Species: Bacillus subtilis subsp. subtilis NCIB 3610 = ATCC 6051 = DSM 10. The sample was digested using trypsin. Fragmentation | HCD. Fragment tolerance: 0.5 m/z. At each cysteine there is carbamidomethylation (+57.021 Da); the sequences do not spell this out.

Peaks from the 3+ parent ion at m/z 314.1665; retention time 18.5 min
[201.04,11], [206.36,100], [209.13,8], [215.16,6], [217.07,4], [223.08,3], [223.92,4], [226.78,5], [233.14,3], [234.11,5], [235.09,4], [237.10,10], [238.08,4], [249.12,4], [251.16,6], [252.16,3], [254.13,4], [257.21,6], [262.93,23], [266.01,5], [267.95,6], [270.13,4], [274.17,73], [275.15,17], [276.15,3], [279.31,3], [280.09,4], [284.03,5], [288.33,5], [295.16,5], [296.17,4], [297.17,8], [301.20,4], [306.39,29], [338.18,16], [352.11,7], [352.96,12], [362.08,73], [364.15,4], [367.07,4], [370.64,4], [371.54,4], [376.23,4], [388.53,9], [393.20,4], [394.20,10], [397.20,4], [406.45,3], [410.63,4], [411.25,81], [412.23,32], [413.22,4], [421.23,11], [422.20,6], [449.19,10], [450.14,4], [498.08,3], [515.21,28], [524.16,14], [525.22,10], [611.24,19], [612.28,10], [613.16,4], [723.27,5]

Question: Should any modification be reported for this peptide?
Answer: Nope.

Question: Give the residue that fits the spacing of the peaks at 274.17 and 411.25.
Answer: Observed 137.08, residue mass 137.06, matched to histidine (H).

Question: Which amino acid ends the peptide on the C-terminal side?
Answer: Arginine (R)

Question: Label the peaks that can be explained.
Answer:
y2 274.17
y3 411.25
y3^2+ 206.36
y4 524.16
y4^2+ 262.93
y5 611.24
y5^2+ 306.39
y6^2+ 370.64
b2 201.04
y3-H2O 393.20
y3-NH3 394.20
y5-H2O^2+ 297.17
y5 isotope 612.28

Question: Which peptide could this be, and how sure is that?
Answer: EAESLHVR, probability 99%